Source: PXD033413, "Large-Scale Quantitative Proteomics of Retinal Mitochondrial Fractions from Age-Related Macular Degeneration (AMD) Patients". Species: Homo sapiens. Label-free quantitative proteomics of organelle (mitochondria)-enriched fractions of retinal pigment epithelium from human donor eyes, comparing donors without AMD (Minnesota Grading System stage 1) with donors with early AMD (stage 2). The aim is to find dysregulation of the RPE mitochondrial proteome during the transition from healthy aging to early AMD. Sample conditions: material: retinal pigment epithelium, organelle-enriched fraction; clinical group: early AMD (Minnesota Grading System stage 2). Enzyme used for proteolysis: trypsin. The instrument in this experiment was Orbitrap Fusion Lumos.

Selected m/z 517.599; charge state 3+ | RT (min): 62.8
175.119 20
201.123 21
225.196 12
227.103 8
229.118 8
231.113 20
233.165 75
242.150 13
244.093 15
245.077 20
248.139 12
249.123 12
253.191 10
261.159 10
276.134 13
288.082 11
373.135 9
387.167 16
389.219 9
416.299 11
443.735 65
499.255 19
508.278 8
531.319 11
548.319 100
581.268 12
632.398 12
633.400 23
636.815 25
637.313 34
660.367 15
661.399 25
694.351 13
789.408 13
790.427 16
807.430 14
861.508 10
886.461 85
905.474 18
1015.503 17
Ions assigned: 175.119 y1 +R, 416.299 y3 +IK, 531.319 y4 +D, 660.367 y5 +E, 789.408 y6 +E, 886.461 y7 +P, 443.735 y7(2+), 1015.503 y8 +E, 261.159 b2 +FI, 389.219 b3 +Q, 499.255 y8-H2O(2+), 636.815 y10-H2O(2+), 233.165 a2, 201.123 int DI-CO, 227.103 int EP, 229.118 int DI, 242.150 int IQ, 245.077 int ED, 248.139 int QF-CO, 276.134 int QF, 637.313 y10-H2O(2+) iso1
Putative peptide: FIQFEPEEDIKR [99%]
Elemental formula: C71H107N17O22 | Theoretical neutral mass: 1549.7777 Da | Intensity explained: 59% | Bonds covered: 9 of 11 | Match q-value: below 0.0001 | From protein: Ufm1-specific protease 2 (UFSP2, Q9NUQ7) | Position in protein: 87-98 | Precursor neutral mass: 1549.775 Da | Residues the ladder does not order: F1-I2, I10-K11